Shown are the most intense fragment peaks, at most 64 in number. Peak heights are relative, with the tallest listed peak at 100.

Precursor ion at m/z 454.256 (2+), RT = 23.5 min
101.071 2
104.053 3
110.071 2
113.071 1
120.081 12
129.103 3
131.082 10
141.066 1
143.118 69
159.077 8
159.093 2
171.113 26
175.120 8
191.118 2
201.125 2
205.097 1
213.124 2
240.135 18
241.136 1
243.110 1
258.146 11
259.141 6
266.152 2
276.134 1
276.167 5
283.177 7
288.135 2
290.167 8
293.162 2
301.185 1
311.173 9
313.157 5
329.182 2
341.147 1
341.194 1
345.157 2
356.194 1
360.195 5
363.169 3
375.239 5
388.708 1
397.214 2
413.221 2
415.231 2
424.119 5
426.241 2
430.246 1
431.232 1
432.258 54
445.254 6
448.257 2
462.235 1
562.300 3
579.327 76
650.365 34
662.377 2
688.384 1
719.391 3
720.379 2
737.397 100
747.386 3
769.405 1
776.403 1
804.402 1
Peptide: GLSAFGVTR (99%)
Molecular formula: C40H66N12O12
Theoretical neutral mass: 906.4923 Da
Share of listed intensity explained: 88%
Cleavages seen: 7 of 8
Precursor neutral mass: 906.497 Da
Order not shown by the fragments: G1-L2
Fragment matches:
120.081  immonium F
131.082  int. SA-28
141.066  int. SA-18
143.118  a2
159.077  int. SA
171.113  b2
175.120  y1
201.125  int. LS
205.097  int. FG
240.135  b3-18
241.136  b3-18 13C
258.146  b3
259.141  y2-17
276.134  int. AFG
276.167  y2
290.167  y5^2
311.173  b4-18
329.182  b4
360.195  y7-18^2
363.169  int. SAFG
375.239  y3
415.231  y4-17
432.258  y4
445.254  p-18^2
562.300  y5-17
579.327  y5
650.365  y6
719.391  y7-18
737.397  y7

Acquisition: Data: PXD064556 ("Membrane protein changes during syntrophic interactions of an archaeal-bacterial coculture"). Species listed for the study: Nitratidesulfovibrio vulgaris str. Hildenborough and Methanococcus maripaludis S2. Digestion of the proteins employed trypsin. Tandem mass spectra were obtained on Orbitrap Exploris 480 by means of HCD fragmentation.